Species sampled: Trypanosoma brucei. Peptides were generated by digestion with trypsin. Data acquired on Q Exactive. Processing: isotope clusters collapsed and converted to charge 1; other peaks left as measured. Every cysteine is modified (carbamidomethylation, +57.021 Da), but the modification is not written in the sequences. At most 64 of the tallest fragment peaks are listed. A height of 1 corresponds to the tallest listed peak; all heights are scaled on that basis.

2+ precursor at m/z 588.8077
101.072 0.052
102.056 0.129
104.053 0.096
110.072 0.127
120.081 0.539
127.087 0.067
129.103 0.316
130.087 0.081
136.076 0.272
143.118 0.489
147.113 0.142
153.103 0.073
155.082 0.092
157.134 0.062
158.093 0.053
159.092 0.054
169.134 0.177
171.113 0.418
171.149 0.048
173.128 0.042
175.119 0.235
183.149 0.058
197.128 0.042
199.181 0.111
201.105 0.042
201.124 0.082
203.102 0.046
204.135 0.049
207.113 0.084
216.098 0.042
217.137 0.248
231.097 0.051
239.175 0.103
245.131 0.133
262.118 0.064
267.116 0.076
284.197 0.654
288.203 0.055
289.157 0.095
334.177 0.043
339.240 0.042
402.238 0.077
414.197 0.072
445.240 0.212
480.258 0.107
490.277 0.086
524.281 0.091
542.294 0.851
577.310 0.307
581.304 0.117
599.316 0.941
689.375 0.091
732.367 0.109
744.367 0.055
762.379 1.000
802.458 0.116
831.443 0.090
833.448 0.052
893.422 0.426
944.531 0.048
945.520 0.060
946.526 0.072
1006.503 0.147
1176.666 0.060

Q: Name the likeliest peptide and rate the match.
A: GILMYGPPGSGK
Match confidence: very strong, 99%

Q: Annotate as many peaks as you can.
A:
104.053 → M immonium
127.087 → internal GP-CO
129.103 → y1-H2O
130.087 → y1-NH3
136.076 → Y immonium
143.118 → a2
147.113 → y1
153.103 → b2-H2O
155.082 → internal GP
171.113 → b2
204.135 → y2
217.137 → internal LM-CO
245.131 → internal LM
284.197 → b3
445.240 → y5
524.281 → y6-H2O
542.294 → y6
581.304 → y7-H2O
599.316 → y7
744.367 → y8-H2O
762.379 → y8
893.422 → y9
1006.503 → y10

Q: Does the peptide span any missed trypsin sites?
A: Count: 0.